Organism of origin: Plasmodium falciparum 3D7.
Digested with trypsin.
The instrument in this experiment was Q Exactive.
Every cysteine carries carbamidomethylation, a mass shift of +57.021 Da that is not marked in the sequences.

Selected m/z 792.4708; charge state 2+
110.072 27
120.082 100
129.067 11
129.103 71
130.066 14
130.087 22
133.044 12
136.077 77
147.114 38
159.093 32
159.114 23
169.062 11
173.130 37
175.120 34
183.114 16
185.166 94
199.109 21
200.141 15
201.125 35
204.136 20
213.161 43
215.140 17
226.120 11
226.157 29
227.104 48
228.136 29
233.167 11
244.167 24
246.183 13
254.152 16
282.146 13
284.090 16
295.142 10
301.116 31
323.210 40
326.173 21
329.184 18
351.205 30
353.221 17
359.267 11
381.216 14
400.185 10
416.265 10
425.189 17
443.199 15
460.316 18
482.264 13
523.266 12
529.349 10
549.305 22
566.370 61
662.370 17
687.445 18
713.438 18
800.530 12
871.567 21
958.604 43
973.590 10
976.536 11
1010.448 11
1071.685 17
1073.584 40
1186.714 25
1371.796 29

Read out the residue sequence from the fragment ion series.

Given a precursor m/z of 792.4708 and a charge of 2+, the neutral mass equals 1582.927 Da.

y series from the C-terminal end, starting value H2O + H+ (19.018):
y1 147.114: +128.096 = K
y2 246.183: +99.069 = V
y3 359.267: +113.084 = L/I
y4 460.316: +101.049 = T
y6 687.445: +227.129 = perhaps A + R, or L/I + N, or Q + V (order unknown)
y7 800.530: +113.085 = L/I
y8 871.567: +71.037 = A
y9 958.604: +87.037 = S
y10 1071.685: +113.081 = L/I
y11 1186.714: +115.029 = D
y13 1371.796: +185.082 = perhaps A + N, or G + Q (order unknown)
Intact peptide (MH+) less the final y ion: 212.14 = perhaps L/I + V (order unknown)

These steps get as far as <gap 212.14><gap 185.082>DLSAL<gap 227.129>TLVK, leaving the gaps open. L is written for L/I.

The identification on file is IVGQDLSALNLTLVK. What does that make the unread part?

212.14 Da is IV, whose residues add up to 212.152.
185.082 Da is GQ, whose residues add up to 185.080.
227.129 Da is NL, whose residues add up to 227.127.
Its calculated mass is 1582.929 Da, and the precursor gives 1582.927.

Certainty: 0.99
Peaks accounted for:
129.103 y1-H2O
130.087 y1-NH3
147.114 y1
185.166 a2
213.161 b2
246.183 y2
301.116 int GQD
329.184 int NLT
359.267 y3
381.216 b4-NH3
400.185 int VGQD
460.316 y4
687.445 y6
800.530 y7
871.567 y8
958.604 y9
1071.685 y10
1186.714 y11
1371.796 y13